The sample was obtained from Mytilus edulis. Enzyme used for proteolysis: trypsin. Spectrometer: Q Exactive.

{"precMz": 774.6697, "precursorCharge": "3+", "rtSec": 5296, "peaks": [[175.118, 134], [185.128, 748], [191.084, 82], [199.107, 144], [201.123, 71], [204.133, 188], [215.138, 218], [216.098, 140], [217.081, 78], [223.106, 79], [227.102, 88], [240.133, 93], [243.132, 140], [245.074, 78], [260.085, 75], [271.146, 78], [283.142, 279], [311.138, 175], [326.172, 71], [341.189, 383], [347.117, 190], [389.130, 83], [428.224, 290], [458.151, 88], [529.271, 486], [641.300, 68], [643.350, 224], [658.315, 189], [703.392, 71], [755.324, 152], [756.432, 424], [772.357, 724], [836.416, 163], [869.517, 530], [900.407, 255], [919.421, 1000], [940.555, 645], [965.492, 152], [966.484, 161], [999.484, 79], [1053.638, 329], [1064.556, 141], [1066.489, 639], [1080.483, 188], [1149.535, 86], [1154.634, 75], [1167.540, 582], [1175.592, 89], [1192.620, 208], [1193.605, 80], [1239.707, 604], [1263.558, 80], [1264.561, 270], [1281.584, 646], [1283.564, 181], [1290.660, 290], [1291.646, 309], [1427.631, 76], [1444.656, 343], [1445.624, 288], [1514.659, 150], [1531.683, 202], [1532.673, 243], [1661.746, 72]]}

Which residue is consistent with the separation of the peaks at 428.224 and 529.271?
Observed 101.047, residue mass 101.048, matched to threonine (T).

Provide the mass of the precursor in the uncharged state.
From (m/z − 1.00728) × 3 we get 2320.987 Da.

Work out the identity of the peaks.
y2 +GK 204.133, y3 +H 341.189, y4 +S 428.224, y5 +T 529.271, y6 +E 658.315, y7 +N 772.357, y8 +F 919.421, y9 +F 1066.489, y10 +T 1167.540, y11 +N 1281.584, y11^2 641.300, y12 +Y 1444.656, y13 +S 1531.683, b2 +AI 185.128, y7-NH3 755.324, y10-H2O 1149.535, y11-H2O 1263.558, y11-NH3 1264.561, y12-NH3 1427.631, y13-NH3 1514.659, int(NT) 216.098, int(ES) 217.081, int(DE) 245.074, int(SGD) 260.085, int(SSGD) 347.117, int(SGDE) 389.130

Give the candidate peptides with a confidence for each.
* AIMSSGDESYNTFFNETSHGK [secure]

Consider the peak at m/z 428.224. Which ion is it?
The ion y4 accounts for m/z 428.224: the last 4 residues (SHGK), charge 1+.

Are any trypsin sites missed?
No.